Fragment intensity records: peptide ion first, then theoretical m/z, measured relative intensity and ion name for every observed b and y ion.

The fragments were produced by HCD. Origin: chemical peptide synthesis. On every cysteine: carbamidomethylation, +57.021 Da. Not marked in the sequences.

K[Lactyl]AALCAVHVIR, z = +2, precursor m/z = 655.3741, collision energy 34
175.119 0.41 y1
272.160 0.32 b2
288.203 0.13 y2
343.198 1.00 b3
387.271 0.12 y3
456.282 0.07 b4
524.330 0.37 y4
623.399 0.18 y5
694.436 0.41 y6

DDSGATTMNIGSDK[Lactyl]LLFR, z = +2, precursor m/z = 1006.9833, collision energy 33
175.119 0.34 y1
231.061 0.07 b2
322.187 0.10 y2
435.271 0.10 y3
446.152 0.11 b5
548.355 0.06 y4
748.472 0.27 y5
863.499 0.08 y6
950.531 0.16 y7
1007.552 1.00 y8
1120.636 0.30 y9
1234.679 0.65 y10
1365.719 0.33 y11
1466.767 0.37 y12
1567.815 0.20 y13

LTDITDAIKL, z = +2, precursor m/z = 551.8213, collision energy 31
132.102 0.07 y1
215.139 0.41 b2
260.197 0.55 y2
330.166 0.35 b3
373.281 0.11 y3
443.250 0.03 b4
444.318 0.13 y4
495.279 0.03 y9^2
559.345 0.16 y5
660.393 0.50 y6
730.362 0.12 b7
773.477 0.30 y7
888.504 1.00 y8
971.541 0.06 b9
989.551 0.68 y9

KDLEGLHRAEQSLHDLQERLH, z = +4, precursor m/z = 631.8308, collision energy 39
156.077 1.00 y1
244.129 0.08 b2
269.161 0.10 y2
357.213 0.02 b3
425.262 0.10 y3
426.558 0.02 b11^3
455.741 0.09 y7^2
459.241 0.02 y11^3
486.256 0.02 b4
524.270 0.17 y8^2
543.277 0.02 b5
554.305 0.10 y4
577.292 0.05 b15^3
577.968 0.02 y14^3
639.333 0.05 b11^2
680.356 0.08 y17^3
682.363 0.22 y5
682.849 0.08 b12^2
723.370 0.04 y18^3
739.392 0.05 b13^2
761.065 0.04 y19^3
795.447 0.34 y6
799.407 0.10 y20^3
866.448 0.06 y14^2
910.474 0.45 y7
934.977 0.03 y15^2
1020.030 0.05 y17^2
1047.533 0.13 y8
1084.551 0.03 y18^2

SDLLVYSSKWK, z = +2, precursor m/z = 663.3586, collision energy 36
147.113 0.05 y1
203.066 0.27 b2
316.150 1.00 b3
333.192 0.22 y2
429.234 0.18 b4
461.287 0.07 y3
528.303 0.05 b5
548.319 0.12 y4
635.351 0.24 y5
798.414 0.57 y6
897.483 0.46 y7
1010.567 0.16 y8
1123.651 0.03 y9

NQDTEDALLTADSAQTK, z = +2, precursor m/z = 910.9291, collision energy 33
147.113 0.16 y1
243.109 0.40 b2
358.136 0.24 b3
376.219 0.19 y3
447.256 0.15 y4
534.288 0.34 y5
649.315 0.40 y6
720.352 0.48 y7
821.400 0.89 y8
934.484 1.00 y9
1047.568 0.43 y10
1233.632 0.33 y12
1362.675 0.18 y13
1578.749 0.29 y15

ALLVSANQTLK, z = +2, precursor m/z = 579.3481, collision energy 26
147.113 0.03 y1
185.128 0.34 b2
260.197 0.02 y2
298.213 0.51 b3
361.245 0.03 y3
397.281 0.09 b4
430.745 0.03 y8^2
484.313 0.02 b5
487.287 0.09 y9^2
489.303 0.01 y4
603.346 0.08 y5
674.383 0.15 y6
761.415 1.00 y7
860.484 0.56 y8
973.568 0.28 y9

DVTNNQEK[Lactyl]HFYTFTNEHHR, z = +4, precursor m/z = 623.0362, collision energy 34
175.119 1.00 y1
215.103 0.46 b2
225.122 0.11 y3^2
289.643 0.04 y4^2
312.178 0.31 y2
316.150 0.08 b3
346.665 0.07 y5^2
397.189 0.13 y6^2
430.193 0.03 b4
449.237 0.34 y3
470.723 0.12 y7^2
521.247 0.19 y8^2
563.602 0.06 y12^3
578.279 0.13 y4
602.778 0.10 y9^2
637.955 0.07 b15^3
643.294 0.04 b10^2
676.313 0.15 y10^2
687.317 0.08 y15^3
692.322 0.35 y5
725.331 0.10 y16^3
744.842 0.21 y11^2
775.350 0.05 b12^2
793.370 0.53 y6
844.900 0.12 y12^2
909.421 0.13 y13^2
940.438 0.35 y7
973.451 0.11 y14^2
1030.472 0.13 y15^2
1041.486 0.50 y8
1087.494 0.04 y16^2
1187.552 0.04 y18^2
1204.549 0.32 y9
1351.618 0.19 y10
1488.677 0.05 y11

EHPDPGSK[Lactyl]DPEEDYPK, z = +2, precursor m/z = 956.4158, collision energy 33
147.113 0.23 y1
244.166 0.74 y2
267.109 1.00 b2
407.229 0.18 y3
479.188 0.14 b4
717.325 0.40 y12^2
823.365 0.14 y14^2
877.394 0.75 y7
1035.438 0.13 b9
1336.590 0.11 y11
1433.643 0.35 y12
1645.723 0.15 y14

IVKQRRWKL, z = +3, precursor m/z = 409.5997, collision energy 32
132.102 0.03 y1
213.160 0.01 b2
260.197 0.02 y2
443.772 0.04 y6^2
507.820 0.52 y7^2
548.349 0.03 b8^2
557.354 1.00 y8^2
602.377 0.02 y4

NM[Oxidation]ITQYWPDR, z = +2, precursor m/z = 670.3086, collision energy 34
175.119 0.64 y1
262.086 0.89 b2
290.146 0.05 y2
375.170 0.13 b3
387.199 0.57 y3
476.217 0.07 b4
573.278 0.39 y4
736.341 0.40 y5
767.339 0.04 b6
864.400 0.28 y6
965.448 1.00 y7
1078.532 0.70 y8

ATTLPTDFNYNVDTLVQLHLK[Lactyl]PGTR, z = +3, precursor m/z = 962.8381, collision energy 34
173.092 0.07 b2
175.119 0.13 y1
274.140 0.22 b3
276.167 0.02 y2
333.188 0.04 y3
387.224 0.04 b4
430.241 1.00 y4
440.754 0.06 y7^2
497.296 0.01 y8^2
561.325 0.02 y9^2
610.859 0.04 y10^2
630.357 0.41 y5
667.401 0.01 y11^2
717.925 0.03 y12^2
743.441 0.33 y6
775.438 0.08 y13^2
824.973 0.03 y14^2
880.500 0.49 y7
881.994 0.07 y15^2
963.526 0.15 y16^2
993.584 0.26 y8
1020.547 0.07 y17^2
1094.081 0.05 y18^2
1121.643 0.45 y9
1124.526 0.01 b10
1151.595 0.03 y19^2
1202.119 0.05 y20^2
1220.711 0.29 y10
1229.137 0.02 b21^2
1250.645 0.20 y21^2
1333.795 0.14 y11
1434.843 0.19 y12
1549.870 0.28 y13
1648.938 0.10 y14
1762.981 0.11 y15
1926.044 0.05 y16

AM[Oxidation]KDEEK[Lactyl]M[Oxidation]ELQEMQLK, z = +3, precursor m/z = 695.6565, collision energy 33
147.113 0.46 y1
219.080 0.23 b2
260.197 0.28 y2
388.255 0.23 y3
460.705 0.24 b7^2
462.202 0.15 b4
519.296 0.32 y4
534.223 0.18 b8^2
598.744 0.12 b9^2
648.339 0.45 y5
719.315 0.11 b11^2
720.287 0.26 b6
776.397 1.00 y6
889.481 0.60 y7
920.403 0.20 b7
1018.524 0.49 y8

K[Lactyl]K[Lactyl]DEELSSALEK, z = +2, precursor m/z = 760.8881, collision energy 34
147.113 0.58 y1
276.155 0.17 y2
401.239 0.36 b2
460.277 0.15 y4
516.266 0.21 b3
547.309 0.12 y5
634.341 0.29 y6
747.425 0.25 y7
774.352 0.20 b5
876.467 0.27 y8
1005.510 0.27 y9
1120.537 1.00 y10
1320.653 0.48 y11